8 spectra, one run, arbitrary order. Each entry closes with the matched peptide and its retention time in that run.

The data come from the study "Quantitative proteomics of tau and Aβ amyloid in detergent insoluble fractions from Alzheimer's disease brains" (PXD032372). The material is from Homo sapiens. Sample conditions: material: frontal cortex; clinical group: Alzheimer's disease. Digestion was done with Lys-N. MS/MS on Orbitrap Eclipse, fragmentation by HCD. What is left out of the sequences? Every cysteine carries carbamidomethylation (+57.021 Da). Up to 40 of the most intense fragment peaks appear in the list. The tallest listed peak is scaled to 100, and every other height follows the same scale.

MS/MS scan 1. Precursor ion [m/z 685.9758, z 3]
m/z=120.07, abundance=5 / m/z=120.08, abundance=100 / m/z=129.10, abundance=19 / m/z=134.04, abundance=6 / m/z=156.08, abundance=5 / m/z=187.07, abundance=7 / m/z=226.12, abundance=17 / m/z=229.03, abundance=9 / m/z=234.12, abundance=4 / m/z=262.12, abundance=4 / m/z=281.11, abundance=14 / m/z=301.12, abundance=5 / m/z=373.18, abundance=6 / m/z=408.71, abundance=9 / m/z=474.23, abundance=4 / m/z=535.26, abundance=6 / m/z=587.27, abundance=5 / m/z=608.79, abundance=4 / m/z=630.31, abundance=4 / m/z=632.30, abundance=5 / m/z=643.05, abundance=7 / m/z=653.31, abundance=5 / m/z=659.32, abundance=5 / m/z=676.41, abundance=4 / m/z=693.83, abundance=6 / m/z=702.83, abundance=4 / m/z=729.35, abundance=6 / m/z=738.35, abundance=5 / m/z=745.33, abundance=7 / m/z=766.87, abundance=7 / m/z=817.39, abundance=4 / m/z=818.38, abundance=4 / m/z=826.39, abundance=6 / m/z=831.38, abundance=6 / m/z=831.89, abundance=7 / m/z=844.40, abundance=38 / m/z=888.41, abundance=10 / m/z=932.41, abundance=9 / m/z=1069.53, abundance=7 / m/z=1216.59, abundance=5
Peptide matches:
  KEKEDDVPQFTSAGENFD (99%)
Marked peaks: 120.08 (F immonium), 134.04 (y1+), 187.07 (internal-GE), 226.12 (internal-PQ), 234.12 (internal-NF-CO), 262.12 (internal-NF), 281.11 (y2+), 301.12 (internal-GEN), 474.23 (internal-PQFT), 535.26 (b9++), 608.79 (b10++), 630.31 (b5+), 632.30 (internal-PQFTSA), 659.32 (b11++), 693.83 (b12-H2O++), 702.83 (b12++), 729.35 (b13-H2O++), 738.35 (b13++), 745.33 (b6+), 766.87 (b14++), 826.39 (b7-H2O+), 831.38 (b15++), 831.89 (b15++ M+1), 844.40 (b7+), 888.41 (b16++), 1069.53 (b9+), 1216.59 (b10+)
Retention time: 59.3 min

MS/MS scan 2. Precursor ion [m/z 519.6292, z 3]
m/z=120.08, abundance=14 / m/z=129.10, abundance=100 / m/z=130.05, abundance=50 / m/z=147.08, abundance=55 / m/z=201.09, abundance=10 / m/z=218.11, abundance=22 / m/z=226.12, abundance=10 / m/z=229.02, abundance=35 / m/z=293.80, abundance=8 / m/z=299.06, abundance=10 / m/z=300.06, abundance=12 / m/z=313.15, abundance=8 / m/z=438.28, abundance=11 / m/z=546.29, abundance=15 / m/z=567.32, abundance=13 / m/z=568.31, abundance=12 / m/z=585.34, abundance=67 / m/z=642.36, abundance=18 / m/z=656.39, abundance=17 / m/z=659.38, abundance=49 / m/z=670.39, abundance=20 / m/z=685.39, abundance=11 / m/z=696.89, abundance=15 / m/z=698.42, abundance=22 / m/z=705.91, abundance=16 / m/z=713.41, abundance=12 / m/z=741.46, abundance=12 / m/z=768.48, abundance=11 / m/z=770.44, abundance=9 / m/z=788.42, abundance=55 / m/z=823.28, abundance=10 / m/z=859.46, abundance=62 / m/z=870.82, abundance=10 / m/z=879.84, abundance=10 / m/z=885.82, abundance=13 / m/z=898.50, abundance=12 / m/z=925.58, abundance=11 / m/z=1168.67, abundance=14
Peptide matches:
  KNLGTALAELRTAAQ (99%)
Marked peaks: 130.05 (y1-NH3+), 147.08 (y1+), 201.09 (y2-NH3+), 218.11 (y2+), 226.12 (b2-NH3+), 546.29 (y5+), 567.32 (b6-H2O+), 568.31 (b6-NH3+), 585.34 (b6+), 642.36 (y6-NH3+), 659.38 (y6+), 670.39 (b13++), 698.42 (b7+), 705.91 (b14++), 788.42 (y7+), 859.46 (y8+), 898.50 (b9+)
Retention time: 61.6 min

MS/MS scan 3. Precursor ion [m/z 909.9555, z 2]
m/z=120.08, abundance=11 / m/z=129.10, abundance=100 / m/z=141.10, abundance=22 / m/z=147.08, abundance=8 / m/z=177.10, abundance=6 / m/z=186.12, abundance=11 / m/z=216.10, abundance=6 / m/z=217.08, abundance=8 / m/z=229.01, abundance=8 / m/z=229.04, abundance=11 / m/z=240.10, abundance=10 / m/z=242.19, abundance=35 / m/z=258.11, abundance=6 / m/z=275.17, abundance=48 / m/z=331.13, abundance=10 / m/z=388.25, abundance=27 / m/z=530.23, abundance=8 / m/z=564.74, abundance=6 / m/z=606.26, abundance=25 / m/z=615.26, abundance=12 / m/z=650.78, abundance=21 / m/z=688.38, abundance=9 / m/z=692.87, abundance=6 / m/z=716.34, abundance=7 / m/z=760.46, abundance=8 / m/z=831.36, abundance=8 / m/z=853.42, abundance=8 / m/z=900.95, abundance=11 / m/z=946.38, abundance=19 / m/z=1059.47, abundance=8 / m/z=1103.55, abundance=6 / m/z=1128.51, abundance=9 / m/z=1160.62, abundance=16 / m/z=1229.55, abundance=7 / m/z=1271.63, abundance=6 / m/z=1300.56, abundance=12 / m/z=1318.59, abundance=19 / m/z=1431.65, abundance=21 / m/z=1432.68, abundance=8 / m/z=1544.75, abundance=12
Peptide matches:
  (ac)-ASGADSKGDDLSTAILKQ (99%)
Marked peaks: 147.08 (y1+), 186.12 (internal-KG), 216.10 (internal-SGA), 240.10 (b3-H2O+), 242.19 (internal-LK), 258.11 (b3+), 275.17 (y2+), 331.13 (internal-SGAD), 388.25 (y3+), 530.23 (b11++), 564.74 (b12-H2O++), 615.26 (b13-H2O++), 650.78 (b14-H2O++), 688.38 (y13++), 716.34 (b15++), 760.46 (y7+), 831.36 (b9+), 853.42 (y17++), 900.95 (p-H2O++), 946.38 (b10+), 1059.47 (b11+), 1160.62 (y11+), 1229.55 (b13-H2O+), 1300.56 (b14-H2O+), 1318.59 (b14+), 1431.65 (b15+), 1544.75 (b16+)
Retention time: 69.1 min

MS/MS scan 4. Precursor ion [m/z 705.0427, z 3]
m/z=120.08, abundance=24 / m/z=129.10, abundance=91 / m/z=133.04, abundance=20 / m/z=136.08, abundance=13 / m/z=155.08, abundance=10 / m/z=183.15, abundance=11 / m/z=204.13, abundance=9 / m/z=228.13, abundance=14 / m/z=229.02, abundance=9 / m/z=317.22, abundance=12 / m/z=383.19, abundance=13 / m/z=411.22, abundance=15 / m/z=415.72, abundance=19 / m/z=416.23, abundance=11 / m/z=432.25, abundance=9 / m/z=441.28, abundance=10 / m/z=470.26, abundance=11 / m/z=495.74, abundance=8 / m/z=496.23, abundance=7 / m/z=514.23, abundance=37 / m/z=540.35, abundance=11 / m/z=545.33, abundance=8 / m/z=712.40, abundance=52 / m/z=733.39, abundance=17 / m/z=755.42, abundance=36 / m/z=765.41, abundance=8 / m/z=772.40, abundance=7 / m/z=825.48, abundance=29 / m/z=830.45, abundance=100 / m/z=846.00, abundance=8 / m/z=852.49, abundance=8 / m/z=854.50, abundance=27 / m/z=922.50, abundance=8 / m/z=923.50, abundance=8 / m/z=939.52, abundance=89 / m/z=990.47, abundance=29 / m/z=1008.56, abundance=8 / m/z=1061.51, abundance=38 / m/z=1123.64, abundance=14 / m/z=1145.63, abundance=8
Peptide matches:
  KQAIVGDINIACPGMLDLKG (99%)
Marked peaks: 120.08 (b2-H2O++), 133.04 (C(cam) immonium), 155.08 (internal-PG), 204.13 (y2+), 228.13 (internal-IN), 317.22 (y3+), 415.72 (y8++), 432.25 (y4+), 441.28 (b4+), 470.26 (b9++), 495.74 (y9++), 514.23 (internal-PGMLD), 540.35 (b5+), 545.33 (y5+), 712.40 (b7+), 733.39 (y7+), 825.48 (b8+), 830.45 (y8+), 922.50 (b9-NH3+), 923.50 (b9-NH3+ M+1), 939.52 (b9+), 990.47 (y9+), 1061.51 (y10+), 1123.64 (b11+)
Retention time: 86.1 min

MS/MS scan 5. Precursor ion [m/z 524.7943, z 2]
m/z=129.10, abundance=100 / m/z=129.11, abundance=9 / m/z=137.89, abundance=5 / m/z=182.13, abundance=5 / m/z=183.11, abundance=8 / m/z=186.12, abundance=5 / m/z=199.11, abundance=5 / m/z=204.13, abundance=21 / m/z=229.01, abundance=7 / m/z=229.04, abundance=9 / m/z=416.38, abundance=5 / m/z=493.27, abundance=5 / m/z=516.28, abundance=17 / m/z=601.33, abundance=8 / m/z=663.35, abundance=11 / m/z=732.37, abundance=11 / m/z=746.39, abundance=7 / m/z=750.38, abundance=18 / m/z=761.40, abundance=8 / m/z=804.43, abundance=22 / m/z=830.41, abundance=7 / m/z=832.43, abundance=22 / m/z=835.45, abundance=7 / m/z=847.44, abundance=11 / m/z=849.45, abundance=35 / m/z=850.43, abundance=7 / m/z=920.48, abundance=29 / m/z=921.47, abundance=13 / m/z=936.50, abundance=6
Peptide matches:
  KAVSSQMIGK (99%)
Marked peaks: 129.10 (y1-H2O+), 182.13 (b2-H2O+), 183.11 (b2-NH3+), 186.12 (y2-H2O+), 204.13 (y2+), 516.28 (p-NH3++), 601.33 (b6+), 663.35 (y6+), 732.37 (b7+), 750.38 (y7+), 832.43 (y8-NH3+), 849.45 (y8+), 920.48 (y9+)
Retention time: 21.8 min

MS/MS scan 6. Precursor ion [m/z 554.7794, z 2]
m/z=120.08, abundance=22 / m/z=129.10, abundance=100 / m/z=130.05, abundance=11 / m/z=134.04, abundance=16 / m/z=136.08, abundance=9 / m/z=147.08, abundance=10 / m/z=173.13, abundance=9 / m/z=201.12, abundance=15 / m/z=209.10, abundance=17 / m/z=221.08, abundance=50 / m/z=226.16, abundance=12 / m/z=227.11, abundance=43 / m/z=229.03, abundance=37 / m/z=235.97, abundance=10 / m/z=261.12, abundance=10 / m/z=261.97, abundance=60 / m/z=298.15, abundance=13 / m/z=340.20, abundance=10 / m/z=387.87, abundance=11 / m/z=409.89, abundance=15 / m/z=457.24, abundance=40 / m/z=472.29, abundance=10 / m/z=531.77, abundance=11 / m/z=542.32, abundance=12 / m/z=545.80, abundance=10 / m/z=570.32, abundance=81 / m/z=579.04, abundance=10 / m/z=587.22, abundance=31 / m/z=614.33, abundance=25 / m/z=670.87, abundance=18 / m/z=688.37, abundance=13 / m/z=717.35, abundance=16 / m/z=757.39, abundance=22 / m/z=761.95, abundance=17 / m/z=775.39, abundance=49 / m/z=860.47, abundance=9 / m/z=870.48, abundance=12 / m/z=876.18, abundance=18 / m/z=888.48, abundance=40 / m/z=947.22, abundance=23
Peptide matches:
  KPVFSESLSD (99%)
Marked peaks: 120.08 (F immonium), 134.04 (y1+), 221.08 (y2+), 226.16 (b2+), 472.29 (b4+), 688.37 (b6+), 757.39 (b7-H2O+), 870.48 (b8-H2O+), 888.48 (b8+)
Retention time: 50.2 min

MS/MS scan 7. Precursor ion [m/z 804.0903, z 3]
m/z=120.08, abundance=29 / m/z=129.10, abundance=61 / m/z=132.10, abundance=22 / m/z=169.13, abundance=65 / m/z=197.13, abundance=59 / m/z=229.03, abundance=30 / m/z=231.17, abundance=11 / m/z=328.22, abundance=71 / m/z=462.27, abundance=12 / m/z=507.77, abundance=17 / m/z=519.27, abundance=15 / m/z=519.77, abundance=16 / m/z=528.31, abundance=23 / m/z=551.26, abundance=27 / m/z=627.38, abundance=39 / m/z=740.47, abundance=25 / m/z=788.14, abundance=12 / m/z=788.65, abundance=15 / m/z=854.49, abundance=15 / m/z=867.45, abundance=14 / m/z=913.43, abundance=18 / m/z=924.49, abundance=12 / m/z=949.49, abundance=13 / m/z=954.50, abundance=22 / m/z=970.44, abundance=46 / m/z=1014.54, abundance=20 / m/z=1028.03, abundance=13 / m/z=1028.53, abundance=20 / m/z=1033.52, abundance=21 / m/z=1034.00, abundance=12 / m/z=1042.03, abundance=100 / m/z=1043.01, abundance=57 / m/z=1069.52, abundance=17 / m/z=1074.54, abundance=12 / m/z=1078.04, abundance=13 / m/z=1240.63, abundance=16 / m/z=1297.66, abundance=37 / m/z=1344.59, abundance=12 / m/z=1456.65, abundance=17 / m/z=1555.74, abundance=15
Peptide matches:
  KQATVVLNCVGPYRFYGEPVI (98%)
Marked peaks: 120.08 (b2-H2O++), 132.10 (y1+), 169.13 (internal-PV-CO), 197.13 (internal-PV), 231.17 (y2+), 328.22 (y3+), 507.77 (b9++), 528.31 (b5+), 627.38 (b6+), 740.47 (b7+), 854.49 (b8+), 867.45 (b15++), 1014.54 (b9+), 1033.52 (b18-NH3++), 1042.03 (b18++), 1240.63 (y10+), 1297.66 (y11+)
Retention time: 89.3 min

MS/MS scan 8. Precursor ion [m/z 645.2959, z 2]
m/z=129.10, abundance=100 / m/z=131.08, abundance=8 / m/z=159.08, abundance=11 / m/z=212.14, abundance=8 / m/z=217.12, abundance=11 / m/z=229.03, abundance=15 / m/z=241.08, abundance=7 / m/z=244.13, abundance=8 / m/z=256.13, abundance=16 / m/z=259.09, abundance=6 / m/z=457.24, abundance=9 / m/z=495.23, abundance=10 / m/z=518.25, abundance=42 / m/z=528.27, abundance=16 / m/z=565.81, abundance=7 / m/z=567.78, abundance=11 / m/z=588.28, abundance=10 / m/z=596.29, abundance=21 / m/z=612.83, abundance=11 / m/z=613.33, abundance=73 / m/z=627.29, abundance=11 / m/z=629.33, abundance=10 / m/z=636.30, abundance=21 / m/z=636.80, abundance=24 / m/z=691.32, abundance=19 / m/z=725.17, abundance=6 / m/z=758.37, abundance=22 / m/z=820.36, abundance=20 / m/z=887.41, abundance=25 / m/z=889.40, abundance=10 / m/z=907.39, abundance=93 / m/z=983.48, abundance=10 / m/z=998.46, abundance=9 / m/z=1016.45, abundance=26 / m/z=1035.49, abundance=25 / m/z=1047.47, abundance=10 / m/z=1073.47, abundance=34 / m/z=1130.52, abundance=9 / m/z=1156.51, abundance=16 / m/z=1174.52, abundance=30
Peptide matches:
  KAEGAATEEEGTP (99%)
Marked peaks: 217.12 (y2+), 244.13 (internal-AAT), 256.13 (y3-H2O+), 457.24 (b5+), 528.27 (b6+), 629.33 (b7+), 758.37 (b8+), 887.41 (b9+), 1016.45 (b10+), 1073.47 (b11+), 1156.51 (b12-H2O+), 1174.52 (b12+)
Retention time: 22.0 min